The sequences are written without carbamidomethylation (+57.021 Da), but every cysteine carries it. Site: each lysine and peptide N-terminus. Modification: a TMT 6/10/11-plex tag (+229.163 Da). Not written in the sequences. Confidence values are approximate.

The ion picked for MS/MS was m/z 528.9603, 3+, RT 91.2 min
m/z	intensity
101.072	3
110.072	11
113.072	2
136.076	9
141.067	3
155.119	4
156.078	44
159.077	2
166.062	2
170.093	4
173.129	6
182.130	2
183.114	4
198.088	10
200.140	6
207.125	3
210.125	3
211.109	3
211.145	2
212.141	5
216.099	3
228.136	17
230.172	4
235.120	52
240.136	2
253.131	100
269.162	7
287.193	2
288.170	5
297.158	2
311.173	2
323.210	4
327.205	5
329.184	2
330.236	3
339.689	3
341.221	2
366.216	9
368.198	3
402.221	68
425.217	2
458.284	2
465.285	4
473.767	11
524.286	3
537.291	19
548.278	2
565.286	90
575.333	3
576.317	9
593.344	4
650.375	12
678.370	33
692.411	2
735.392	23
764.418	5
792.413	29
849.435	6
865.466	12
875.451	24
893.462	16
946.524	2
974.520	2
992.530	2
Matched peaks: 156.078: y1, 253.131: y2, 366.216: y3, 465.285: y4, 593.344: y5, 692.411: y6, 287.193: b1, 402.221: b2, 565.286: b3, 678.370: b4, 735.392: b5, 792.413: b6, 893.462: b7, 992.530: b8, 235.120: y2-H2O, 576.317: y5-NH3, 875.451: b7-H2O, 974.520: b8-H2O, 537.291: a3, 650.375: a4, 764.418: a6, 865.466: a7, 141.067: int. GT-H2O, 159.077: int. GT, 198.088: int. GGT-H2O, 200.140: int. VQ-CO, 211.145: int. IP, 216.099: int. GGT, 228.136: int. VQ, 311.173: int. TVQ-H2O, 327.205: int. VQV, 329.184: int. TVQ, 341.221: int. QVI, 101.072: immonium Q, 110.072: immonium H, 136.076: immonium Y, 230.172: intact tag
Interpretation: GDYLGGTVQVIPH (almost certain)
Elemental formula: C69[13C]4H114N17[15N]O21
Calculated mass: 1583.8510 Da
Observed mass: 1583.859 Da
Stretches of unproven order: none

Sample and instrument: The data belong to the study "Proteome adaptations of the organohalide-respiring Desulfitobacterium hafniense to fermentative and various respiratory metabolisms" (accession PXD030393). The specimen is from Desulfitobacterium hafniense DCB-2. Protein cleavage by trypsin. The mass spectrometer used was Orbitrap Fusion Lumos, with HCD as the fragmentation method.